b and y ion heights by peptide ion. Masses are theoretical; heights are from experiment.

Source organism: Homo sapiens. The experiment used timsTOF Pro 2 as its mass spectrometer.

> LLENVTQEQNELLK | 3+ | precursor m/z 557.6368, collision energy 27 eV
(227.175, 103) "b2"
(601.325, 224) "y10(2+)"
(658.346, 141) "y11(2+)"
(670.377, 59) "b6"
(722.868, 1000) "y12(2+)"
(744.425, 71) "y6"
(779.410, 301) "y13(2+)"
(1001.526, 33) "y8"
(1055.537, 36) "b9"
(1169.580, 46) "b10"
(1298.622, 96) "b11"

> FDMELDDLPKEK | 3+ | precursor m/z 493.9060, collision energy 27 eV
(251.155, 374) "y4(2+)"
(263.103, 670) "b2"
(307.697, 380) "y5(2+)"
(365.211, 249) "y6(2+)"
(404.250, 471) "y3"
(422.724, 411) "y7(2+)"
(479.266, 529) "y8(2+)"
(501.303, 1000) "y4"
(523.186, 401) "b4"
(543.787, 458) "y9(2+)"
(609.308, 710) "y10(2+)"
(614.387, 761) "y5"
(666.821, 209) "y11(2+)"
(729.414, 549) "y6"
(751.297, 444) "b6"
(844.441, 562) "y7"
(866.324, 101) "b7"
(957.525, 226) "y8"
(1086.568, 337) "y9"

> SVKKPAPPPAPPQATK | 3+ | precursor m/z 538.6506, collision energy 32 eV
(270.679, 579) "b5(2+)"
(354.724, 256) "b7(2+)"
(403.250, 549) "b8(2+)"
(405.229, 384) "y8(2+)"
(443.298, 346) "b4"
(451.777, 94) "b9(2+)"
(453.756, 346) "y9(2+)"
(487.295, 395) "b10(2+)"
(502.282, 406) "y10(2+)"
(540.350, 372) "b5"
(544.309, 184) "y5"
(584.348, 414) "b12(2+)"
(611.388, 628) "b6"
(641.362, 1000) "y6"
(650.375, 380) "y13(2+)"
(708.440, 290) "b7"
(712.399, 248) "y7"
(714.422, 267) "y14(2+)"
(809.452, 609) "y8"
(906.504, 869) "y9"
(973.583, 143) "b10"
(1003.557, 79) "y10"

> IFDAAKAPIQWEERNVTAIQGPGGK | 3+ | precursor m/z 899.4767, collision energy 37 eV
(376.187, 455) "b3"
(415.230, 911) "y5"
(543.289, 764) "y6"
(717.393, 642) "b7"
(821.421, 569) "y15(2+)"
(828.457, 171) "y9"
(990.518, 1000) "y18(2+)"
(1026.037, 708) "y19(2+)"
(1077.571, 862) "b19(2+)"
(1090.085, 911) "y20(2+)"
(1141.600, 593) "b20(2+)"
(1161.122, 862) "y22(2+)"
(1218.635, 634) "y23(2+)"
(1241.668, 73) "b11"

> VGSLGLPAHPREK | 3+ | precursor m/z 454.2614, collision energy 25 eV
(417.733, 875) "y7(2+)"
(474.275, 925) "y8(2+)"
(502.785, 850) "y9(2+)"
(529.309, 638) "y4"
(602.844, 763) "y11(2+)"
(631.354, 1000) "y12(2+)"
(666.368, 419) "y5"
(737.405, 281) "y6"
(834.458, 812) "y7"
(1004.564, 669) "y9"

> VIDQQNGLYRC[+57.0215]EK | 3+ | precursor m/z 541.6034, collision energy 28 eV
(463.232, 435) "y7(2+)"
(584.282, 238) "y9(2+)"
(584.304, 317) "b5"
(592.287, 141) "y4"
(648.312, 241) "y10(2+)"
(705.825, 1000) "y11(2+)"
(755.350, 126) "y5"
(762.367, 136) "y12(2+)"
(868.435, 259) "y6"
(925.456, 134) "y7"
(1039.499, 76) "y8"
(1167.557, 113) "y9"